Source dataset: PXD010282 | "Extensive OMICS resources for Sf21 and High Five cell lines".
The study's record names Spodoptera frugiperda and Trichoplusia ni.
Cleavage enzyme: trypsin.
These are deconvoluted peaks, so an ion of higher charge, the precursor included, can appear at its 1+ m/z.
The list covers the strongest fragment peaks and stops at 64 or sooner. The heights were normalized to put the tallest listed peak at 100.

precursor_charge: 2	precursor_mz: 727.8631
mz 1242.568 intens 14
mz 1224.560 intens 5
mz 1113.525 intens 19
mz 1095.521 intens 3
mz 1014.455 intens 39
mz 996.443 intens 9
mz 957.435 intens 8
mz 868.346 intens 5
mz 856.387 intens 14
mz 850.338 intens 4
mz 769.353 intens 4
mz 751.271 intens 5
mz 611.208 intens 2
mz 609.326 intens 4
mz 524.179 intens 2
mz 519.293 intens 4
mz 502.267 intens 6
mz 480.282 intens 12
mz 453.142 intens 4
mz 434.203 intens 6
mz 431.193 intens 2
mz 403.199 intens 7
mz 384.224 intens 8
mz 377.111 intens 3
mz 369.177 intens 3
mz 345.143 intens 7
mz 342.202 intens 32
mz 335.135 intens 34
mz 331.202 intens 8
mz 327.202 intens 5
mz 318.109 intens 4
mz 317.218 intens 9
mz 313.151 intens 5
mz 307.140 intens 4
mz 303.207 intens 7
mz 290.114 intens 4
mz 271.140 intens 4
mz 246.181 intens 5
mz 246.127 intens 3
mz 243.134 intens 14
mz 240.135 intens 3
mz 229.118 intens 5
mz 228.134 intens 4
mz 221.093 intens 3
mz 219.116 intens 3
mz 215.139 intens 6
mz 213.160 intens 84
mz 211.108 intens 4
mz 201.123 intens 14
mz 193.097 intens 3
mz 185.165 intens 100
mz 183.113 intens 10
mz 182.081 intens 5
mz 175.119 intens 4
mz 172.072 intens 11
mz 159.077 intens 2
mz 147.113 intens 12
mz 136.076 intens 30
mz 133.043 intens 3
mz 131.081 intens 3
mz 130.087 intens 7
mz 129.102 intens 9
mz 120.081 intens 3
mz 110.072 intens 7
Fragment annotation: 147.113 -> y1+ +K, 246.181 -> y2+ +V, 317.218 -> y3+ +A, 480.282 -> y4+ +Y, 609.326 -> y5+ +E, 769.353 -> y6+ +C[Carbamidomethyl], 856.387 -> y7+ +S, 957.435 -> y8+ +T, 1014.455 -> y9+ +G, 1113.525 -> y10+ +V, 1242.568 -> y11+ +E, 213.160 -> b2+ +VL, 342.202 -> b3+ +E, 129.102 -> y1-H2O+, 130.087 -> y1-NH3+, 996.443 -> y9-H2O+, 1095.521 -> y10-H2O+, 1224.560 -> y11-H2O+, 185.165 -> a2+, 131.081 -> int. GT-CO, 159.077 -> int. GT, 201.123 -> int. EV-CO, 211.108 -> int. EV-H2O, 215.139 -> int. LE-CO, 229.118 -> int. EV, 243.134 -> int. LE, 377.111 -> int. SC[Carbamidomethyl]E, 453.142 -> int. C[Carbamidomethyl]EY, 524.179 -> int. C[Carbamidomethyl]EYA, 133.043 -> imm C(cam), 136.076 -> imm Y
Call: VLEVGTSC[Carbamidomethyl]EYAVK (confidence 99%)
Modifications: carbamidomethylation on C8; Measured neutral mass: 1453.712 Da; Residues the ladder does not order: V1-L2